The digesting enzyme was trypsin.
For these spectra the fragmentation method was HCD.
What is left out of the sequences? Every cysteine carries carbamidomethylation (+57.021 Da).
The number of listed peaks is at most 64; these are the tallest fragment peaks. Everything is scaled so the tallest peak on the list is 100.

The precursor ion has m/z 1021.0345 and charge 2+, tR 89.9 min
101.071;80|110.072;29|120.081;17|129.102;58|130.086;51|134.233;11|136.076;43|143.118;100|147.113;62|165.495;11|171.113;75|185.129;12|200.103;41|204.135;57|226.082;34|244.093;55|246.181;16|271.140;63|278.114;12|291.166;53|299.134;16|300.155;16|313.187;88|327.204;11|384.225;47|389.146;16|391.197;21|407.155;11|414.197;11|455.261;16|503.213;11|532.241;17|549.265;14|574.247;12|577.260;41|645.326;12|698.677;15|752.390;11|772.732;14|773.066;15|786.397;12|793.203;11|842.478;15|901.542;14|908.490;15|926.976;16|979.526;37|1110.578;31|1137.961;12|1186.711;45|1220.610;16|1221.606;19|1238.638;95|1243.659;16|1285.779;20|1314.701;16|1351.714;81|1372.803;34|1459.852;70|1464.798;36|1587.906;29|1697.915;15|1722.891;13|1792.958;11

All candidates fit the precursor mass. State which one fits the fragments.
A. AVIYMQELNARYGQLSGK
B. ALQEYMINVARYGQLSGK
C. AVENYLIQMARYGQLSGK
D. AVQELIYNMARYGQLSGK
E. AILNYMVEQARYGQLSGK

AVENYLIQMARYGQLSGK, choice C.

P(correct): 99%
Peak identities:
* 101.071 = immonium Q
* 129.102 = y1-H2O
* 130.086 = y1-NH3
* 136.076 = immonium Y
* 143.118 = a2
* 147.113 = y1
* 171.113 = b2
* 204.135 = y2
* 226.082 = internal EN-H2O
* 244.093 = internal EN
* 278.114 = internal NY
* 291.166 = y3
* 300.155 = b3
* 389.146 = internal ENY-H2O
* 391.197 = internal NYL
* 407.155 = internal ENY
* 414.197 = b4
* 549.265 = a5
* 577.260 = b5
* 645.326 = b11^2+
* 752.390 = y7
* 786.397 = b7-NH3
* 908.490 = y8
* 926.976 = y16-H2O^2+
* 979.526 = y9
* 1110.578 = y10
* 1220.610 = y11-H2O
* 1221.606 = y11-NH3
* 1238.638 = y11
* 1351.714 = y12
* 1464.798 = y13